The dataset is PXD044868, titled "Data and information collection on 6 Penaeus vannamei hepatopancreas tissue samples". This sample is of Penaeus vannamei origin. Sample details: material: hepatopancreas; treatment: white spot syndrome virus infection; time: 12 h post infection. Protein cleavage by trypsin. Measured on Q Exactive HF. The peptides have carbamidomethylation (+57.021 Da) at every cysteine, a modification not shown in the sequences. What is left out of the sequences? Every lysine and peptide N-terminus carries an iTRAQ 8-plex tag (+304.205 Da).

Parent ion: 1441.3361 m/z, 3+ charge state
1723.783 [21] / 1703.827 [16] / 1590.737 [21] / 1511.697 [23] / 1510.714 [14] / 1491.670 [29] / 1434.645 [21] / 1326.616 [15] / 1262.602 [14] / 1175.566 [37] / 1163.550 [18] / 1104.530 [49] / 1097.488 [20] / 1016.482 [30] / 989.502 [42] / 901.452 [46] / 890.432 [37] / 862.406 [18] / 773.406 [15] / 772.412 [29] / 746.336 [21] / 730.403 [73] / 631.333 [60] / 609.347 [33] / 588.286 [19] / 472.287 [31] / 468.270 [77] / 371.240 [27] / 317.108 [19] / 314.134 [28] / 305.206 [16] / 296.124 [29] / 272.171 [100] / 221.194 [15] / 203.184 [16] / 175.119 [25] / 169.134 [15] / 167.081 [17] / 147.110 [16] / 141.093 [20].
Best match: YYVCVDASGDGVLLPSEPVNCPDGQYFNEYHTVPR (secure)
Monoisotopic mass: 4321.0039 Da
Error: -4.0 ppm
Backbone bonds with an ion: 20 of 34
Neutral mass: 4320.986 Da
Residues whose order the peaks leave open: G9-D10, L14-D23, G24-N28
Ion assignments: {"y1 +R": 175.119, "y2 +P": 272.171, "y3 +V": 371.240, "y4 +T": 472.287, "y5 +H": 609.347, "y6 +Y": 772.412, "y7 +E": 901.452, "y12": 1510.714, "b1 +Y": 468.270, "b2 +Y": 631.333, "b3 +V": 730.403, "b4 +C": 890.432, "b5 +V": 989.502, "b6 +D": 1104.530, "b7 +A": 1175.566, "b8 +S": 1262.602, "b10 +GD": 1434.645, "b11 +G": 1491.670, "b12 +V": 1590.737, "b13 +L": 1703.827, "int PSE-H2O": 296.124, "int PSE": 314.134, "int SGDG": 317.108}